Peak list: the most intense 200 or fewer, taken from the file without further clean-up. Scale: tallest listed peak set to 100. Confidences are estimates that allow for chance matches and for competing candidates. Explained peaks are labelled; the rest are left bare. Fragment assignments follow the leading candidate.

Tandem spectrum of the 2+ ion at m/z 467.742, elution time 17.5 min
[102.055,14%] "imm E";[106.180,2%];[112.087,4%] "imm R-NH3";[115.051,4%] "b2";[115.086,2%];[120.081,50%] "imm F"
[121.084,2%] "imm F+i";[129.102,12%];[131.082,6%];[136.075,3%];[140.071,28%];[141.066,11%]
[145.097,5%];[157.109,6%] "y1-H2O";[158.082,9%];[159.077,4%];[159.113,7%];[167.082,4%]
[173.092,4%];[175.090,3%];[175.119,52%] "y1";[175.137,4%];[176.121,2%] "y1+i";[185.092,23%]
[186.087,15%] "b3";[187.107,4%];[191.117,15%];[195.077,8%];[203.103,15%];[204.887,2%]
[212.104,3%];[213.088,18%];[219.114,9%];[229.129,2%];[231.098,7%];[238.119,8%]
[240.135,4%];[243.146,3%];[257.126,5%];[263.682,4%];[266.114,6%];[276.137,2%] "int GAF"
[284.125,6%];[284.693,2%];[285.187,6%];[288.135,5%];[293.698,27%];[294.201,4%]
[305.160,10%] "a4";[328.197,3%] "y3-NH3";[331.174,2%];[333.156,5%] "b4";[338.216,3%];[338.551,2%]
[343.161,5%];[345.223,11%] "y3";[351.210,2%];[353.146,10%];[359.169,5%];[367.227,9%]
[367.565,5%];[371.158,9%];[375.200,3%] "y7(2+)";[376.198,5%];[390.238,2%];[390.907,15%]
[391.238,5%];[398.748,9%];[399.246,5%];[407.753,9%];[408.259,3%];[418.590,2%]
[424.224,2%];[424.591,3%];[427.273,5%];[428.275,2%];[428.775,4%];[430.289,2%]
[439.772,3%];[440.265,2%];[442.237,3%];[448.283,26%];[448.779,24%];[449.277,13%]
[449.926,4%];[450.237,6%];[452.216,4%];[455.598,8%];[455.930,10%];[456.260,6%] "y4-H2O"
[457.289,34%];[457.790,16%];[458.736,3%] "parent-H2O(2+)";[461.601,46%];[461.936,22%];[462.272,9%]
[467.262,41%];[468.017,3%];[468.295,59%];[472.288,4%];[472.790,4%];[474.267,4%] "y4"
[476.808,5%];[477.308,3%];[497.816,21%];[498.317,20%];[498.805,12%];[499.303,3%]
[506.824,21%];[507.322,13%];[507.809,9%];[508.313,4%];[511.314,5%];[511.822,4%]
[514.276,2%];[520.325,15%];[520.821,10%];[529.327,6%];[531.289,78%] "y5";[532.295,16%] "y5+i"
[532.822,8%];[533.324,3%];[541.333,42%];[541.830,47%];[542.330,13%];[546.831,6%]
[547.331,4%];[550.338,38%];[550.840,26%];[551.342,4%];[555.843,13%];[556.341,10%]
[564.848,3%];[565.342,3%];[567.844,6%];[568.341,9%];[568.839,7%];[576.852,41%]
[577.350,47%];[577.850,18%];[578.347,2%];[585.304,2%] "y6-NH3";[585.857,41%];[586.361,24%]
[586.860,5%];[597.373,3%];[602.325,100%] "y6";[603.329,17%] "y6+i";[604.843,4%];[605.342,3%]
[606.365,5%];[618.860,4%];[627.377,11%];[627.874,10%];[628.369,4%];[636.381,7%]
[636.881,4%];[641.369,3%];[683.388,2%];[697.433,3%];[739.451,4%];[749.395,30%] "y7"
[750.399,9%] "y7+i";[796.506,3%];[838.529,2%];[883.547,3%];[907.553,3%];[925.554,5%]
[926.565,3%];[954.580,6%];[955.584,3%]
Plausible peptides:
* GGAFAGEGIR: 99%
PTMs: none | Monoisotopic mass: 933.4668 Da | Bond coverage: 7 of 9 | From protein: Flavodoxin-like domain-containing protein (Amuc_1804, B2UN11) | Order taken from the database: G8-I9

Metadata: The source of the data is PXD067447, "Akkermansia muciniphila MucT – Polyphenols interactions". The biological material was derived from Akkermansia muciniphila ATCC BAA-835. Experimental condition: strain: MucT (ATCC BAA-835); material: cells; medium: basal medium; treatment: vehicle control; time: 21 h. Protein digestion was performed with trypsin. The spectra come from Orbitrap Exploris 480, and fragmentation was by HCD.